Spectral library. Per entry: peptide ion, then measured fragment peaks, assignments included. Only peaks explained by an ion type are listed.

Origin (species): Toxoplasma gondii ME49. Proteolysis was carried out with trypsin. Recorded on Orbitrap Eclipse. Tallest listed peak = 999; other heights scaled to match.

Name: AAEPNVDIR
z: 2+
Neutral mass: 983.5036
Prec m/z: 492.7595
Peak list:
(84.044,619) (E-H2O immonium), (86.096,477) (L/I immonium), (102.054,480) (E immonium), (115.086,750) (a2), (143.081,999) (b2),
(158.093,114) (y1-NH3), (175.118,864) (y1), (288.203,934) (y2), (357.200,167) (y6++), (403.230,214) (y3),
(502.299,90) (y4), (616.342,197) (y5), (713.395,737) (y6)
//
Assignment confidence: high

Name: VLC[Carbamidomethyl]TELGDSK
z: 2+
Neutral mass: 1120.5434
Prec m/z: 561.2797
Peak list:
(84.081,74) (K-NH3 immonium), (86.096,242) (L/I immonium), (129.102,129) (y1-H2O), (133.043,185) (C(cam) immonium), (147.113,48) (y1),
(185.165,708) (a2), (213.160,190) (b2), (216.136,25) (y2-H2O), (231.098,36) (internal TE), (234.091,46) (internal C[Carbamidomethyl]T-CO),
(234.145,230) (y2), (262.086,65) (internal C[Carbamidomethyl]T), (274.122,78) (internal LC[Carbamidomethyl]), (349.173,38) (y3), (373.120,59) (internal C[Carbamidomethyl]TE-H2O),
(373.187,61) (b3), (391.129,103) (internal C[Carbamidomethyl]TE), (406.194,221) (y4), (446.199,37) (y8-H2O++), (455.205,123) (y8++),
(504.213,53) (internal LC[Carbamidomethyl]TE), (511.747,37) (y9++), (519.278,280) (y5), (630.311,63) (y6-H2O), (648.320,200) (y6),
(731.365,36) (y7-H2O), (749.370,474) (y7), (891.389,103) (y8-H2O), (909.398,999) (y8), (1022.482,191) (y9)
//
Assignment confidence: high

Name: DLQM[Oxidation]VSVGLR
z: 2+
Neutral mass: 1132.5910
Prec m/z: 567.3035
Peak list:
(84.044,65) (Q-NH3 immonium), (86.096,84) (L/I immonium), (101.071,166) (Q immonium), (175.119,173) (y1), (201.123,717) (a2),
(229.118,199) (b2), (242.150,32) (internal LQ), (276.100,61) (internal QM[Oxidation]), (288.202,43) (y2), (339.168,64) (b3-H2O),
(345.225,320) (y3), (357.177,209) (b3), (444.243,541) (y8-H2O++), (444.296,107) (y4), (453.249,129) (y8++),
(486.202,34) (b4-H2O), (504.213,197) (b4), (531.327,999) (y5), (535.304,188) (precursor-CH4SO++), (630.396,734) (y6),
(713.431,508) (y7-CH4SO), (777.430,674) (y7), (841.492,248) (y8-CH4SO), (888.462,168) (y8-NH3), (905.491,290) (y8)
//
Assignment confidence: high

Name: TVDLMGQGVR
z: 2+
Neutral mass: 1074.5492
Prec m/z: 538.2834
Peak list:
(84.044,51) (Q-NH3 immonium), (86.096,185) (L/I immonium), (101.071,78) (Q immonium), (173.129,790) (a2), (175.119,73) (y1),
(201.123,254) (b2), (298.142,27) (b3-H2O), (316.151,197) (b3), (331.205,27) (y3), (516.291,264) (y5),
(647.329,330) (y6), (760.412,226) (y7), (857.430,39) (y8-H2O), (875.440,999) (y8)
//
Assignment confidence: high